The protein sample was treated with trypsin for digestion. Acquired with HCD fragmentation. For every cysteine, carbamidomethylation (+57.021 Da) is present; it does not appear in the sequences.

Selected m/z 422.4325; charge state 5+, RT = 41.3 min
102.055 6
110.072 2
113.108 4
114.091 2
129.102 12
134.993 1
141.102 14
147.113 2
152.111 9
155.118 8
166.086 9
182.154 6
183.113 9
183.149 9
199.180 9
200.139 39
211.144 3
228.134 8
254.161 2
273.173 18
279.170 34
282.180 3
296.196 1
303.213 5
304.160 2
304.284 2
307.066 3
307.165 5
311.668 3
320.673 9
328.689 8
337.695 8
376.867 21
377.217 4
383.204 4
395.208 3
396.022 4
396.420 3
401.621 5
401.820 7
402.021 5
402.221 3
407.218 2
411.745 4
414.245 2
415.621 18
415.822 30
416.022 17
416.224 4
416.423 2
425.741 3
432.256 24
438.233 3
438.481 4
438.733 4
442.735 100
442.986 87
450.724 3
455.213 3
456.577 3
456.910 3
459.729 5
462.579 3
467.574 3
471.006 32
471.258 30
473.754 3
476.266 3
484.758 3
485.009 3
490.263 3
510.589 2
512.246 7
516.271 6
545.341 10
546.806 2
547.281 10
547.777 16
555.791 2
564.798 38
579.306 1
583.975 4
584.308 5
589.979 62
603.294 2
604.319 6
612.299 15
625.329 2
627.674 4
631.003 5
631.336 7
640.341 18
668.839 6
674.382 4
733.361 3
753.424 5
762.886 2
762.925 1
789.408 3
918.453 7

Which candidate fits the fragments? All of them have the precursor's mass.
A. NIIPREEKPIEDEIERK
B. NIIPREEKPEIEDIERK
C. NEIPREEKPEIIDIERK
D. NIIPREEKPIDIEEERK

Selected: A, NIIPREEKPIEDEIERK.

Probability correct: 99%
Interpreted peaks: 589.979 -> y14^3 | 200.139 -> a2 | 564.798 -> y9^2 | 432.256 -> y3 | 376.867 -> y9^3 | 640.341 -> internal-PREEK | 273.173 -> y4^2 | 129.102 -> y1-H2O | 545.341 -> y4 | 152.111 -> y2^2 | 328.689 -> y5-H2O^2 | 337.695 -> y5^2 | 228.134 -> b2 | 512.246 -> internal-PREE | 918.453 -> y7 | 516.271 -> y8^2 | 102.055 -> immonium E | 303.213 -> y2 | 459.729 -> y7^2 | 674.382 -> y5 | 383.204 -> internal-PRE | 627.674 -> y15^3 | 450.724 -> y7-H2O^2 | 789.408 -> y6 | 455.213 -> internal-PIED | 395.208 -> y6^2 | 462.579 -> y11^3 | 414.245 -> y3-H2O | 147.113 -> y1 | 555.791 -> y9-H2O^2